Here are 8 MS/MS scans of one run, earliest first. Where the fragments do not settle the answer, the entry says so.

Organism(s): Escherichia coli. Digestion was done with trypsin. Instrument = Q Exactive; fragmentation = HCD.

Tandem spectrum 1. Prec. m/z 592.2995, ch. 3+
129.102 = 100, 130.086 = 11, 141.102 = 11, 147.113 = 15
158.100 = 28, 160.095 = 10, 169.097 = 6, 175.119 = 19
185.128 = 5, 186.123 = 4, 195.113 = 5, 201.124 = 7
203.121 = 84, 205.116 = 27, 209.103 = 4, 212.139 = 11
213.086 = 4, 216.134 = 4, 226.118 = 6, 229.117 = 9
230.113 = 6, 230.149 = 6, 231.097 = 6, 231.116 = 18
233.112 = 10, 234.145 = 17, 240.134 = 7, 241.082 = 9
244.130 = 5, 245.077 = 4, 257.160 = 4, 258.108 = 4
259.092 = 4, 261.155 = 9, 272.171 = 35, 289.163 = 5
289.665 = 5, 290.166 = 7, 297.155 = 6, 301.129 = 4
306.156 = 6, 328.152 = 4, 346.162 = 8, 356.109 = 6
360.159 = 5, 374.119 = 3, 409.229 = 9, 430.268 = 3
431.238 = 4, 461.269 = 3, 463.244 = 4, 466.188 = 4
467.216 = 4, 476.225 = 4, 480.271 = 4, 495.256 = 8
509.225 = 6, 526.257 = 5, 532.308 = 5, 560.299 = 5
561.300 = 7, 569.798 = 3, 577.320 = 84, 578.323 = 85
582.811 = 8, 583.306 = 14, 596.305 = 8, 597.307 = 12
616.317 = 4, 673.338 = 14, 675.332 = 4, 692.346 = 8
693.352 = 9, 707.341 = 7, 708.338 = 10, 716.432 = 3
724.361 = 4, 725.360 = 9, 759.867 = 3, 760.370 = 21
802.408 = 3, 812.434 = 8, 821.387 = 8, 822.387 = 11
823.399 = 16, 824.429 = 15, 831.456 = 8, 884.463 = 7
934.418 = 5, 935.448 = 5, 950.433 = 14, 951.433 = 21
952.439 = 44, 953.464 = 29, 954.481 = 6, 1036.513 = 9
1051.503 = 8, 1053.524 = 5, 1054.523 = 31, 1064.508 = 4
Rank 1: (+57.02)-AKDEADEKDAIATVNK, less likely; alternatively AK(+57.02)DEADEKDAIATVNK, less likely
Localization is not certain.
Fragment ions (best match): 129.102 (y1-18); 130.086 (y1-17); 147.113 (y1); 240.134 (b2-17); 244.130 (y2-17); 257.160 (b2); 261.155 (y2); 461.269 (y4); 532.308 (y5); 693.352 (y13-18^2); 708.338 (b13^2); 716.432 (y7); 759.867 (y14^2); 831.456 (y8)

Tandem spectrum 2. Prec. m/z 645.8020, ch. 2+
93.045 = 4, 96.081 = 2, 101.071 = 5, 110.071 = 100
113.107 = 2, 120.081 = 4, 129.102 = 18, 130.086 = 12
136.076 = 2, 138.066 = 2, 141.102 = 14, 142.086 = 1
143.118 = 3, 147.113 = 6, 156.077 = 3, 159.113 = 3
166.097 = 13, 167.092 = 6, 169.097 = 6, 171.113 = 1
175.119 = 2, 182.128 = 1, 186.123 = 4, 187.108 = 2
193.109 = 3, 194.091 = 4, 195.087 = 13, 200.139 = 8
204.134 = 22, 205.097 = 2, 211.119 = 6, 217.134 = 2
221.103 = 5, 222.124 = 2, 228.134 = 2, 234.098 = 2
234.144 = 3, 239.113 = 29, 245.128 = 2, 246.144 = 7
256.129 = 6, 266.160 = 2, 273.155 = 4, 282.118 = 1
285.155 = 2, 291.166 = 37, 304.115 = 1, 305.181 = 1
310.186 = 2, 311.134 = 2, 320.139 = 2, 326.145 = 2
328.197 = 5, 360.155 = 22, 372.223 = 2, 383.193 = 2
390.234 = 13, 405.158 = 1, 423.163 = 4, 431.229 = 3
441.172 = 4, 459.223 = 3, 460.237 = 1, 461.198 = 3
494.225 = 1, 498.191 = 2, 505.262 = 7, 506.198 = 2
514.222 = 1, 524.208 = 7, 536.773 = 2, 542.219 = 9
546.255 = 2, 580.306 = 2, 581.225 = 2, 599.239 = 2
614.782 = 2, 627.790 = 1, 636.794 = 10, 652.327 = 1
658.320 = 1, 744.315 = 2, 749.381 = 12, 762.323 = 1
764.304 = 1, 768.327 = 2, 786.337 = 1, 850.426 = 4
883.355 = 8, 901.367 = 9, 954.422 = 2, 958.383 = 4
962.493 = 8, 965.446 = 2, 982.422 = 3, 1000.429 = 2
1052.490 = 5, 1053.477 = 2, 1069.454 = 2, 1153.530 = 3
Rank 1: no reliable match

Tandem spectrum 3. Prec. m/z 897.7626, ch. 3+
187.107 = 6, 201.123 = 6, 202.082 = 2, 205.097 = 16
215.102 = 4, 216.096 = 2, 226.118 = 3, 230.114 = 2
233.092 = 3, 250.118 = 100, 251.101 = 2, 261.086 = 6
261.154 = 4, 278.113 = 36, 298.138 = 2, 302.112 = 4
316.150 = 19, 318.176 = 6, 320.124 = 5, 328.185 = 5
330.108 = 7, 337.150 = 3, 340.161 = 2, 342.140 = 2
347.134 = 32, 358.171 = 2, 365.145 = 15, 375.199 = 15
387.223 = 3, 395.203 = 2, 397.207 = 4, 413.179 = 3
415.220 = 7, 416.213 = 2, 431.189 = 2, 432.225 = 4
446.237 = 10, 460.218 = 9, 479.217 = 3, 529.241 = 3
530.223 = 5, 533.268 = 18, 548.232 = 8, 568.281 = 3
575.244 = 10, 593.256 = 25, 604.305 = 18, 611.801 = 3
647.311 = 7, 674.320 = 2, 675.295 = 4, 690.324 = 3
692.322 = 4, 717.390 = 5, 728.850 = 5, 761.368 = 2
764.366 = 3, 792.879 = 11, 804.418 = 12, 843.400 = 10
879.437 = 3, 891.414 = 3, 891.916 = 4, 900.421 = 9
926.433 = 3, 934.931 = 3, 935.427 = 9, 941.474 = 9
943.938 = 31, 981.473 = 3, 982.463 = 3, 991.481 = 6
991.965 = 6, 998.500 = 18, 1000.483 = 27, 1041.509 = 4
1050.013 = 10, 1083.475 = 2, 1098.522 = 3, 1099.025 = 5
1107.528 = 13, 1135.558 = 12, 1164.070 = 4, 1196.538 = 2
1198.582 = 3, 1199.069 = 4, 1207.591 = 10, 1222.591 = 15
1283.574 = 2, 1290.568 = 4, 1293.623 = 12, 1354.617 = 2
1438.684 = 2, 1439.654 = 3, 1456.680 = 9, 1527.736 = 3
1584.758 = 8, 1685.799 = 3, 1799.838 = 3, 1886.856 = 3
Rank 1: (+57.02)-GYSLDVLSNTGAYASHGHSIASAGGNK, more likely than not
Fragment ions: 187.107 (int. DV-28); 201.123 (int. SL); 202.082 (int. SN); 215.102 (int. DV); 216.096 (int. NT); 230.114 (int. TGA); 233.092 (int. YS-18); 250.118 (a2); 251.101 (int. YS); 261.154 (y2); 278.113 (b2); 298.138 (int. SLD-18); 316.150 (int. SLD); 318.176 (y3); 328.185 (int. LDV); 337.150 (a3); 347.134 (b3-18); 358.171 (y4-17); 365.145 (b3); 375.199 (y4); 395.203 (int. GHSI); 415.220 (int. SLDV); 416.213 (int. LSNT); 446.237 (y5); 460.218 (b4-18); 533.268 (y6); 568.281 (y12^2); 575.244 (b5-18); 593.256 (b5); 604.305 (y7); 611.801 (y13^2); 647.311 (y14^2); 674.320 (b6-18); 692.322 (b6); 717.390 (y8); 728.850 (y15^2); 764.366 (y16^2); 792.879 (y17^2); 804.418 (y9); 843.400 (y18^2); 891.414 (y19-18^2); 891.916 (y19-17^2); 900.421 (y19^2); 934.931 (y20-18^2); 935.427 (b18-18^2); 941.474 (y10); 943.938 (y20^2); 981.473 (y11-17); 991.481 (y21-18^2); 991.965 (y21-17^2); 998.500 (y11); 1000.483 (y21^2); 1041.509 (y22-17^2); 1050.013 (y22^2); 1098.522 (y23-18^2); 1099.025 (y23-17^2); 1107.528 (b10); 1135.558 (y12); 1164.070 (y24^2); 1198.582 (y25-18^2); 1199.069 (y25-17^2); 1207.591 (y25^2); 1222.591 (y13); 1293.623 (y14); 1438.684 (y15-18); 1439.654 (y15-17); 1456.680 (y15); 1527.736 (y16); 1584.758 (y17); 1685.799 (y18); 1799.838 (y19); 1886.856 (y20)

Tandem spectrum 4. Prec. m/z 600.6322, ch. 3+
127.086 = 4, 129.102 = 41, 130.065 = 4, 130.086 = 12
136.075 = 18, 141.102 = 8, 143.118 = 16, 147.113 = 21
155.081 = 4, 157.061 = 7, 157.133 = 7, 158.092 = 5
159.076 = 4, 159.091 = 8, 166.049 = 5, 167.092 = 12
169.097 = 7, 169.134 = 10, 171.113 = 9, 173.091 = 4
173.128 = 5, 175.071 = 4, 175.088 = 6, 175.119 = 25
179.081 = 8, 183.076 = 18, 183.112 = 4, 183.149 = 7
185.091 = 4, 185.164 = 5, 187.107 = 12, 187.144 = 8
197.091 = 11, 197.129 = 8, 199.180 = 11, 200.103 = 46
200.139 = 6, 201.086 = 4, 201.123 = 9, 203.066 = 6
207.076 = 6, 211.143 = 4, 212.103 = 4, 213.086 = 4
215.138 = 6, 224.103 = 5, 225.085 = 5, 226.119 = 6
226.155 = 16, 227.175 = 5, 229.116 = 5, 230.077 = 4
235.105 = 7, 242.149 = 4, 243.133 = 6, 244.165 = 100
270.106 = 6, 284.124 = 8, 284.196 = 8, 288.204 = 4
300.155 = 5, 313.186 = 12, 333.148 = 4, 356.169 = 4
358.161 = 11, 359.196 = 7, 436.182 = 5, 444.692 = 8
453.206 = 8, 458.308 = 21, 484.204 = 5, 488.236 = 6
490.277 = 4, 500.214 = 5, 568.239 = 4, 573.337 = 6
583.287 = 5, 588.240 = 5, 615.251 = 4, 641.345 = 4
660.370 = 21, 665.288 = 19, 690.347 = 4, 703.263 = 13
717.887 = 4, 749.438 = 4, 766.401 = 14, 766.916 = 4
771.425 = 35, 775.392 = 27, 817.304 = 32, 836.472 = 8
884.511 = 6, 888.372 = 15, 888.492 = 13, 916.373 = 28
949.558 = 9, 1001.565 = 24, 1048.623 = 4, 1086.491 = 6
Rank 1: SDDNRN(+0.98)NVIGLLEDPK, more likely than not; alternatively SDDNRNN(+0.98)VIGLLEDPK, less likely; alternatively SDDN(+0.98)RNNVIGLLEDPK, less likely
Localization is not certain.
Protein: Tryptophan--tRNA ligase (trpS, P67589)
Fragment ions (best match): 129.102 (y1-18); 130.086 (y1-17); 147.113 (y1); 175.071 (a2); 203.066 (b2); 226.155 (y2-18); 244.165 (y2); 284.196 (int. IGL); 358.161 (int. LED); 359.196 (y3); 488.236 (y4); 588.240 (b5); 703.263 (b6); 771.425 (y7); 817.304 (b7); 884.511 (y8); 916.373 (b8); 1086.491 (b10)

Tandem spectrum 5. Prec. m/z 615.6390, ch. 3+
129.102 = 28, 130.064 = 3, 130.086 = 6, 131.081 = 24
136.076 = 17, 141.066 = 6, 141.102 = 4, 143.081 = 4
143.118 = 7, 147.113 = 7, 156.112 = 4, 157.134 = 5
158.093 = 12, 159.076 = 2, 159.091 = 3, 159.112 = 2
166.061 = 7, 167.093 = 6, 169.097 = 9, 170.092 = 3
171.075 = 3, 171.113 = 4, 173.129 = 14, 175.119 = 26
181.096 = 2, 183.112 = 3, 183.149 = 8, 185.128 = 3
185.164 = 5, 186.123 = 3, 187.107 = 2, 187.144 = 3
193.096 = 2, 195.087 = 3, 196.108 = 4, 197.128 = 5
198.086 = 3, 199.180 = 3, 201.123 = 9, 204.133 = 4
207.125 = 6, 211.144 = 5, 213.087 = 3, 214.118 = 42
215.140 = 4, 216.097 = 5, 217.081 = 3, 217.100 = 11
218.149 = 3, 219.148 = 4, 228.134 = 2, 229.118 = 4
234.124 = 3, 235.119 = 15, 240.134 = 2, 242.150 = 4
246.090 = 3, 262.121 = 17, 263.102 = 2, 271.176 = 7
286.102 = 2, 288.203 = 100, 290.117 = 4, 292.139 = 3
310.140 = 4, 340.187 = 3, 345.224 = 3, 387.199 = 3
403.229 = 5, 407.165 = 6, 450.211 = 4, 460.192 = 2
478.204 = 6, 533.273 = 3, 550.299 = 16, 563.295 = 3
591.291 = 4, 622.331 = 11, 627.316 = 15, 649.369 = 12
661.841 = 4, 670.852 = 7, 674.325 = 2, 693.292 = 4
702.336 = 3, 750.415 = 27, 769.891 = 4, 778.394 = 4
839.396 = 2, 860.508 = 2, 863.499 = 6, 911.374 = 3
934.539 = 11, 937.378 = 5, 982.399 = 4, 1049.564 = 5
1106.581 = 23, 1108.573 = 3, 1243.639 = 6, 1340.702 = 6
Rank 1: (+57.02)-TMNTPHGDAITVFDLR, highly likely
Theoretical neutral mass: 1843.8887 Da
Protein: S-ribosylhomocysteine lyase (luxS, Q8X902)
Fragment ions: 131.081 (a1); 157.134 (int. AI-28); 158.093 (y1-17); 159.076 (b1); 167.093 (int. HG-28); 173.129 (int. TV-28); 175.119 (y1); 183.112 (int. TV-18); 185.128 (int. AI); 187.144 (int. IT-28); 195.087 (int. HG); 197.128 (int. IT-18); 198.086 (int. NT-18); 201.123 (int. TV); 207.125 (int. PH-28); 215.140 (int. IT); 216.097 (int. NT); 229.118 (int. DL); 235.119 (int. PH); 246.090 (int. MN); 262.121 (a2); 263.102 (int. FD); 271.176 (y2-17); 288.203 (y2); 290.117 (b2); 292.139 (int. PHG); 403.229 (y3); 407.165 (int. PHGD); 450.211 (int. NTPH); 478.204 (int. PHGDA); 533.273 (y4-17); 550.299 (y4); 591.291 (int. PHGDAI); 622.331 (y11^2); 649.369 (y5); 661.841 (y12-18^2); 670.852 (y12^2); 750.415 (y6); 769.891 (y14-17^2); 778.394 (y14^2); 863.499 (y7); 911.374 (b8); 934.539 (y8); 982.399 (b9); 1049.564 (y9); 1106.581 (y10); 1243.639 (y11); 1340.702 (y12)

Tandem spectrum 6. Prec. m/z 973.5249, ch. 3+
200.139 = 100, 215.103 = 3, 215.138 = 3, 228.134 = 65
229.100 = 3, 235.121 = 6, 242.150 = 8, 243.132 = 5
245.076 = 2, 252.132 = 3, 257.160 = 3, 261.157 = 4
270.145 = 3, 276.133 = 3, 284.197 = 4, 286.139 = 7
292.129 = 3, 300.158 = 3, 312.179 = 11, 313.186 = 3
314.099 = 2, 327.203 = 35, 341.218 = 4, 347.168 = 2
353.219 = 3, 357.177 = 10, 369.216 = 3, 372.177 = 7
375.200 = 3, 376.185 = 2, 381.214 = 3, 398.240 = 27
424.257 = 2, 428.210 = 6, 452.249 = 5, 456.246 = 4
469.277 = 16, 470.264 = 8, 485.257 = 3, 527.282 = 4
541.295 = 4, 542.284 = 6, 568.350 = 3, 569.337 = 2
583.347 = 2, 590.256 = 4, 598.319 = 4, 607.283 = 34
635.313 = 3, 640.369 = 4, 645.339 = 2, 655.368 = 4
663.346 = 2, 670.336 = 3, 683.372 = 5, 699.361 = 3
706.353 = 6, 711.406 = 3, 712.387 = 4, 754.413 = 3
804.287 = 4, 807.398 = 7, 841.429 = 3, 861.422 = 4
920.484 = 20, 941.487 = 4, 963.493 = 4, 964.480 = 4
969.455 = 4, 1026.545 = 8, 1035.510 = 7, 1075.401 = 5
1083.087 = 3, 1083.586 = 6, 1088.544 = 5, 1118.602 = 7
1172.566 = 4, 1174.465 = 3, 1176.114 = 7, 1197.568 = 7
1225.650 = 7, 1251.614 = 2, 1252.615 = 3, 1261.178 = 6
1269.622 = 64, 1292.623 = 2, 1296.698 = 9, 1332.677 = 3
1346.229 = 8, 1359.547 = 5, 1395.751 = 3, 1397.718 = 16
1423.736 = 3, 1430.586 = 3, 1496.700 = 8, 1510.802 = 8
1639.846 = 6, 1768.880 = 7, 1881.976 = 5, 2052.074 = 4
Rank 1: (+57.02)-AVVAAVDALGLLEEIKPHDLTVPYGDR, highly likely
Theoretical neutral mass: 2917.5549 Da
Protein: Valine--tRNA ligase (valS, Q8XCB3)
Fragment ions: 200.139 (a2); 215.103 (int. VD); 215.138 (int. LT); 228.134 (b2); 235.121 (int. PH); 242.150 (int. VAA); 243.132 (int. LE); 284.197 (int. LGL); 286.139 (int. AVD); 300.158 (int. DAL); 327.203 (b3); 341.218 (int. VVAA); 347.168 (y3); 357.177 (int. AAVD); 372.177 (int. LEE); 398.240 (b4); 469.277 (b5); 485.257 (int. LLEE); 568.350 (b6); 590.256 (y5-17); 607.283 (y5); 635.313 (y11^2); 663.346 (int. PHDLTV); 683.372 (b7); 699.361 (y12^2); 706.353 (y6); 754.413 (b8); 807.398 (y7); 920.484 (y8); 941.487 (y16^2); 1026.545 (y18^2); 1035.510 (y9); 1083.087 (y19^2); 1083.586 (y19^2 iso1); 1118.602 (y20^2); 1172.566 (y10); 1176.114 (y21^2); 1225.650 (y22^2); 1251.614 (y11-18); 1252.615 (y11-18 iso1); 1261.178 (y23^2); 1269.622 (y11); 1296.698 (y24^2); 1346.229 (y25^2); 1395.751 (y26^2); 1397.718 (y12); 1510.802 (y13); 1639.846 (y14); 1768.880 (y15); 1881.976 (y16); 2052.074 (y18)

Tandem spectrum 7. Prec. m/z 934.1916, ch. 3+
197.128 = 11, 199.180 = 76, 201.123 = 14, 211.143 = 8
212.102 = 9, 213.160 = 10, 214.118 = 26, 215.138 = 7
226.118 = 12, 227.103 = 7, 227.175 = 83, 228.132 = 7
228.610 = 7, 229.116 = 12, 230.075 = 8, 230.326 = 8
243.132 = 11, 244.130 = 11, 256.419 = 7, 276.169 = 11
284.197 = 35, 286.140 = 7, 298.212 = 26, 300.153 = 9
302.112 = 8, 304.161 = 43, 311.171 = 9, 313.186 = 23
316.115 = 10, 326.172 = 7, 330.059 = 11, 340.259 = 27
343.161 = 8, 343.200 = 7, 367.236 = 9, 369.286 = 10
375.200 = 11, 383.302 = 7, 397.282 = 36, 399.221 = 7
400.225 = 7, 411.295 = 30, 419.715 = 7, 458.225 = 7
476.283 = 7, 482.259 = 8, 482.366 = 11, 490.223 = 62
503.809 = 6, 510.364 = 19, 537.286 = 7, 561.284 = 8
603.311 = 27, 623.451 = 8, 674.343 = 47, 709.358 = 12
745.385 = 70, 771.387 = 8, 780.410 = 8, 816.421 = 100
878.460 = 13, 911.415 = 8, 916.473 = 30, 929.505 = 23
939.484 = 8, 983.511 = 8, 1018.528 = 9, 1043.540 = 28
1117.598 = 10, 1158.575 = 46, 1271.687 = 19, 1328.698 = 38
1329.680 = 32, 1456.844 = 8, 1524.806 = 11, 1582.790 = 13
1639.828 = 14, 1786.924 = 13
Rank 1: LLLAVIDKFFGGPVGLDNLAAAIGEER at M+2, almost certain
Theoretical neutral mass: 2797.5378 Da
Protein: Holliday junction branch migration complex subunit RuvB (ruvB, P0A813)
Fragment ions: 197.128 (int. PV); 199.180 (a2); 201.123 (int. ID-28); 212.102 (int. GGP); 213.160 (int. VI); 214.118 (int. AAA); 227.175 (b2); 228.132 (int. NL); 229.116 (int. ID); 230.075 (int. DN); 244.130 (int. DK); 276.169 (int. KF); 284.197 (int. LAV); 286.140 (int. GLD); 298.212 (int. LLA); 300.153 (int. IGE); 304.161 (y2); 311.171 (int. GGPV); 313.186 (int. AAIG); 316.115 (int. GEE); 340.259 (b3); 343.161 (int. LDN); 367.236 (int. PVGL); 383.302 (a4); 397.282 (int. LLAV); 399.221 (int. AVID); 411.295 (b4); 482.259 (int. PVGLD); 490.223 (y4); 510.364 (b5); 603.311 (y5); 623.451 (b6); 674.343 (y6); 745.385 (y7); 816.421 (y8); 929.505 (y9); 1043.540 (y10); 1158.575 (y11); 1524.806 (y15)

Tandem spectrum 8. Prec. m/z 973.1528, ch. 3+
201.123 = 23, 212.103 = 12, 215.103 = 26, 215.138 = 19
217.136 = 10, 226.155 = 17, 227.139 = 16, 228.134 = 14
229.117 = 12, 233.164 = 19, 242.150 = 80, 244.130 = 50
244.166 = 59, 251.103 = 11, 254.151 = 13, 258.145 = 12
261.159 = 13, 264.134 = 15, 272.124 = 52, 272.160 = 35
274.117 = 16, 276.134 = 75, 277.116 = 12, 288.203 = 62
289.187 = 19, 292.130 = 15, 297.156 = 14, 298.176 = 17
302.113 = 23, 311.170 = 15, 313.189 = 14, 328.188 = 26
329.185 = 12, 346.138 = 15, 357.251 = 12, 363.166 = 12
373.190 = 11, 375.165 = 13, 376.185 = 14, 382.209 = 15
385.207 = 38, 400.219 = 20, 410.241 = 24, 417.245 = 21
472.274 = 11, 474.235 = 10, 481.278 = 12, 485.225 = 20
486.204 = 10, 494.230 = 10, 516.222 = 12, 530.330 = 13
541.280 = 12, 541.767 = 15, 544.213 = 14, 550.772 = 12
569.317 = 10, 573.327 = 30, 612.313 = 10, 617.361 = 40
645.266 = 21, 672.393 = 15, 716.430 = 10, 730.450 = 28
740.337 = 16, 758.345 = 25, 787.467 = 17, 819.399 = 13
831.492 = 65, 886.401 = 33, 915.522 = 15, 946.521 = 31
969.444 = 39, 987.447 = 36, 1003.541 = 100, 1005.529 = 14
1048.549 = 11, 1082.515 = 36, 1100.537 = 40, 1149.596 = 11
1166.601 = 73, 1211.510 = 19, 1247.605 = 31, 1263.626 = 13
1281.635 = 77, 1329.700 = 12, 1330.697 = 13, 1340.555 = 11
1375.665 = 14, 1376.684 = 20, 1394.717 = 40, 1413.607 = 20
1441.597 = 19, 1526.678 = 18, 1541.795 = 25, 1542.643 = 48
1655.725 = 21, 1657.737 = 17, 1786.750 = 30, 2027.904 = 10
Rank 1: ADGYHTLQTLFQFLDYGDTISIELR at M+1, almost certain
Theoretical neutral mass: 2915.4341 Da
Protein: 4-diphosphocytidyl-2-C-methyl-D-erythritol kinase (ispE, P62616)
Fragment ions: 201.123 (int. IS); 215.138 (int. TL); 229.117 (int. LD); 233.164 (int. LF-28); 242.150 (int. LQ); 261.159 (int. LF); 276.134 (int. FQ); 288.203 (y2); 376.185 (int. FLD); 400.219 (y3-17); 417.245 (y3); 485.225 (b9-18^2); 494.230 (b9^2); 516.222 (a5); 530.330 (y4); 541.767 (b10-18^2); 544.213 (b5); 550.772 (b10^2); 617.361 (y5); 645.266 (b6); 730.450 (y6); 740.337 (b7-18); 758.345 (b7); 831.492 (y7); 886.401 (b8); 946.521 (y8); 969.444 (b9-18); 987.447 (b9); 1003.541 (y9); 1100.537 (b10); 1166.601 (y10); 1247.605 (b11); 1263.626 (y11-18); 1281.635 (y11); 1375.665 (b12); 1394.717 (y12); 1541.795 (y13)